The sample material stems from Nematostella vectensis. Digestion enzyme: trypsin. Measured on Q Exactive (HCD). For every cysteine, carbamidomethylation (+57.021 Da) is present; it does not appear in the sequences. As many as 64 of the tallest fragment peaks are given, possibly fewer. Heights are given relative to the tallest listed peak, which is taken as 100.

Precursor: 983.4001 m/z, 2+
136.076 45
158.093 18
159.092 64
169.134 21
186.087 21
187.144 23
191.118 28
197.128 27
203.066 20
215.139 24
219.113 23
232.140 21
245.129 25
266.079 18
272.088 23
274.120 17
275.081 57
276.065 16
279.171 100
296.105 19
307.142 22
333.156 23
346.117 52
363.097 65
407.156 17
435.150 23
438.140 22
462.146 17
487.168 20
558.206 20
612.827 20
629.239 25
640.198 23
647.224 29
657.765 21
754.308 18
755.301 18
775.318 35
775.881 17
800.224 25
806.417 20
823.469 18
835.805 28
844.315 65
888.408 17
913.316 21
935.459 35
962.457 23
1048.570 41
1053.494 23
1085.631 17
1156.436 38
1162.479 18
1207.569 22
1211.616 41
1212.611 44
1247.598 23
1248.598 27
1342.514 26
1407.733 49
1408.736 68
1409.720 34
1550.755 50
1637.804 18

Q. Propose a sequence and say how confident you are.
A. SDCYNCLKDWCNAFL
ID confidence: 99%

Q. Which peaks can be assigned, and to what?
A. 279.171 = y2; 203.066 = b2; 363.097 = b3; 640.198 = b5; 800.224 = b6; 913.316 = b7; 1156.436 = b9; 1342.514 = b10; 844.315 = b13(2+); 835.805 = b13-NH3(2+); 333.156 = NAF internal; 346.117 = CNA internal; 438.140 = CYN internal; 462.146 = DWC internal; 136.076 = imm(Y); 159.092 = imm(W)

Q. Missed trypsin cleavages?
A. Cleavage was missed after K8, for a total of 1.